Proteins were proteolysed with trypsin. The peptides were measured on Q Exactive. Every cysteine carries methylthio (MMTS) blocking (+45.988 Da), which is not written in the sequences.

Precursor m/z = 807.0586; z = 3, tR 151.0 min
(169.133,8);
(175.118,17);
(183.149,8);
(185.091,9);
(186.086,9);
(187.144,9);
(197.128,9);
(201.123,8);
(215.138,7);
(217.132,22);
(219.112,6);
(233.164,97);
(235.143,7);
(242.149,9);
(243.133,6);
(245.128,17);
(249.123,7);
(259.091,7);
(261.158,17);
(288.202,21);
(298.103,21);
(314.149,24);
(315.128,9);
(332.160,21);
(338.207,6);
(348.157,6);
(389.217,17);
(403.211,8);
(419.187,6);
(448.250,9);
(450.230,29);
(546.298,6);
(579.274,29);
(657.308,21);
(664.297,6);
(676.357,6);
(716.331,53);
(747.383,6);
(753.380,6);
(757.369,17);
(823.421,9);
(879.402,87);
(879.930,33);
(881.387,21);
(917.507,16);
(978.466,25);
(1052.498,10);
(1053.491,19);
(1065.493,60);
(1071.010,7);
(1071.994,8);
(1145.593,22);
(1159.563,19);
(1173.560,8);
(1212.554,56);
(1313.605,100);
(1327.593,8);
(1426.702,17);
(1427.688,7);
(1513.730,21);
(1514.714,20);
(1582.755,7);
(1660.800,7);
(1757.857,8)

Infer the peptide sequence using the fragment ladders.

The precursor m/z of 807.0586 at charge 3+ translates to a neutral mass of 2418.154 Da.

y series, read from the C-terminus, starting from water plus a proton (19.018):
y1 175.118: +156.100 = R
y? 450.230: +275.112 = a gap that may be F + Q, or K + M(+15.99), or M(+15.99) + Q (this step gives no order)
y? 579.274: +129.044 = E
y? 716.331: +137.057 = H
y? 879.402: +163.071 = Y
y? 978.466: +99.064 = V
y? 1065.493: +87.027 = S
y? 1212.554: +147.061 = F
y? 1313.605: +101.051 = T
y? 1426.702: +113.097 = L/I
y? 1513.730: +87.028 = S
y? 1660.800: +147.070 = F
y? 1757.857: +97.057 = P
From the last y ion up to MH+: 661.30 = a stretch of undetermined residues

b-ion ladder, read starting at the N-terminus, from a single proton (1.007):
b2 261.158: +260.151 = a gap that may be F + L/I (this step gives no order)
b3 389.217: +128.059 = Q

From b 389.217, y 1757.857 and the neutral mass: 273.09 = a gap that may be S + W (this step gives no order)

The steps fix (260.151 Da)Q(273.09 Da)PFSLTFSVYHE(275.112 Da)R, where a mass stands for residues that they leave open. I and L are not distinguished.

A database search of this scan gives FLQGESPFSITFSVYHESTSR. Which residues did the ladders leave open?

260.151 = FL (calculated 260.152)
273.09 = GES (calculated 273.096)
275.112 = STS (calculated 275.112)
Whole peptide: calculated 2418.149 Da, measured 2418.154.

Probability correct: 0.99
Fragment annotation:
  175.118 y1
  185.091 SP internal
  186.086 QG internal
  187.144 IT-CO internal
  197.128 IT-H2O internal
  201.123 SI internal
  215.138 IT internal
  233.164 a2
  242.149 LQ internal
  245.128 y2-NH3
  249.123 TF internal
  261.158 b2
  314.149 SPF-H2O internal
  315.128 QGE internal
  332.160 SPF internal
  389.217 b3
  450.230 y4
  579.274 y5
  657.308 y11++
  716.331 y6
  757.369 y13++
  879.402 y7
  978.466 y8
  1065.493 y9
  1071.010 b19-NH3++
  1212.554 y10
  1313.605 y11
  1426.702 y12
  1513.730 y13
  1660.800 y14
  1757.857 y15